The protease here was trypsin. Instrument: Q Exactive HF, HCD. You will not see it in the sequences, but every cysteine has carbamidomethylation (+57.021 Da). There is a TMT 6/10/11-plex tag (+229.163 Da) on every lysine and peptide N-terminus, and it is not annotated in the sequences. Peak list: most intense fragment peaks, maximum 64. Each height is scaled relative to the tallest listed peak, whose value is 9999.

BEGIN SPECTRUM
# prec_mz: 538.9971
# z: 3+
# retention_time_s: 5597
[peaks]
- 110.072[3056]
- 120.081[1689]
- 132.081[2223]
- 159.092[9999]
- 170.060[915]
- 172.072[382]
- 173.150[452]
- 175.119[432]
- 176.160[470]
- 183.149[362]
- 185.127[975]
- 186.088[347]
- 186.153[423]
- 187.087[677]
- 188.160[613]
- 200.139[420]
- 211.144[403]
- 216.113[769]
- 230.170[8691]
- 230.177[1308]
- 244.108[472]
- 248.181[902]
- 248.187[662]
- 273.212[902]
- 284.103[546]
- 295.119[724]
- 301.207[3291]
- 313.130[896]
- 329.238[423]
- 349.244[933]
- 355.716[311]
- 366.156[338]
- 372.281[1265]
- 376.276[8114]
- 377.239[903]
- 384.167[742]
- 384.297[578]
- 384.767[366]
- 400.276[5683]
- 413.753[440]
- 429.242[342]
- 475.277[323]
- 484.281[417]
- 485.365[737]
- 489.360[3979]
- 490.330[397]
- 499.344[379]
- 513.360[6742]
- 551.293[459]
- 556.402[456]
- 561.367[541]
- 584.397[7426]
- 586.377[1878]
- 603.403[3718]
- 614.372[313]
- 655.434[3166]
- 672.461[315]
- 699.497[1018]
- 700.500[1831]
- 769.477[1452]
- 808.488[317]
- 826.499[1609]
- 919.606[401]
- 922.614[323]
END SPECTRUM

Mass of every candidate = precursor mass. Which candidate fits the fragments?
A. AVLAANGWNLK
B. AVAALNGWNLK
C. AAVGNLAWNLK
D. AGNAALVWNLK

Select A (AVLAANGWNLK).

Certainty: 99%
Annotated peaks: 159.092 immonium W, 172.072 internal NG, 185.127 internal LA, 186.088 internal AN, 216.113 internal GW-CO, 230.170 whole tag, 244.108 internal GW, 273.212 a1, 301.207 b1, 372.281 a2, 376.276 y1, 400.276 b2, 485.365 a3, 489.360 y2, 513.360 b3, 556.402 a4, 584.397 b4, 586.377 y3-NH3, 603.403 y3, 655.434 b5, 769.477 b6, 808.488 b7-H2O, 826.499 b7